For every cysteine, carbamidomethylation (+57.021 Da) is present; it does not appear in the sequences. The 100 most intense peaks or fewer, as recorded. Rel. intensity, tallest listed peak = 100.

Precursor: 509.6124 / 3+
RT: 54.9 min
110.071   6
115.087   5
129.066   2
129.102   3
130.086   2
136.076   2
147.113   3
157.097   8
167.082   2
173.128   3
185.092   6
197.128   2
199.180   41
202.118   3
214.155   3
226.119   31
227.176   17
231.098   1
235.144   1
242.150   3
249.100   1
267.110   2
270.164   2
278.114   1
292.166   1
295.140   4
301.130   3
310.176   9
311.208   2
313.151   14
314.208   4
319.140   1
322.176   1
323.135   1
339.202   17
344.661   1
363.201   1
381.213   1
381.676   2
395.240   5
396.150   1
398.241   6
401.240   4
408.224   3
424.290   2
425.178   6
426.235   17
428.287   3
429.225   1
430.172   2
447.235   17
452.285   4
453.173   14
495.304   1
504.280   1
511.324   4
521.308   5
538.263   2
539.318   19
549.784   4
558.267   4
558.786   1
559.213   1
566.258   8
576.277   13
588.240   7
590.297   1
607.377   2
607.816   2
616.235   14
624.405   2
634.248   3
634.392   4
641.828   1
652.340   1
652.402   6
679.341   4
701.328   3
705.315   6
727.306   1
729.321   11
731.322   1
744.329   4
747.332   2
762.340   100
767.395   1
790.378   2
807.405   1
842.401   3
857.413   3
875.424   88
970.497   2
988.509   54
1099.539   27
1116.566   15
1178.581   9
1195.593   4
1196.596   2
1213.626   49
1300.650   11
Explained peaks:
y1	147.113
y2	310.176
y3	447.235
y4	576.277
y5	705.315
y6	762.340
y6(2+)	381.676
y7	875.424
y8	988.509
y9	1116.566
y9(2+)	558.786
y10	1213.626
y11	1300.650
b2	227.176
b3	314.208
b5	539.318
b6	652.402
y1-H2O	129.102
y1-NH3	130.086
y2-H2O	292.166
y3-H2O	429.225
y4-H2O	558.267
y6-H2O	744.329
y7-H2O	857.413
y8-H2O	970.497
y9-NH3	1099.539
y9-H2O(2+)	549.784
y11-H2O(2+)	641.828
b5-H2O	521.308
b6-H2O	634.392
a2	199.180
a5	511.324
a6	624.405
internal SP-CO	157.097
internal SP-H2O	167.082
internal SP	185.092
internal QI-CO	214.155
internal PQ	226.119
internal QI	242.150
internal EH-H2O	249.100
internal EH	267.110
internal SPQ-H2O	295.140
internal HY	301.130
internal SPQ	313.151
internal PQI	339.202
internal EEH	396.150
internal LSPQ	426.235
internal EHY	430.172
internal PQII	452.285
internal GEEH	453.173
internal EEHY	559.213
imm H	110.071
imm Y	136.076
Match: ILSPQIIGEEHYK
How sure: weak, 50%
Other contenders: ILSPQILGEEHYK - weak, 50%
The I/L forms fit the peaks equally well.

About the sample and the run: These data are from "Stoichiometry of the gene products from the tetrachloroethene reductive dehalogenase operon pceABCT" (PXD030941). Enzyme used for proteolysis: trypsin. Instrument = Orbitrap Exploris 480.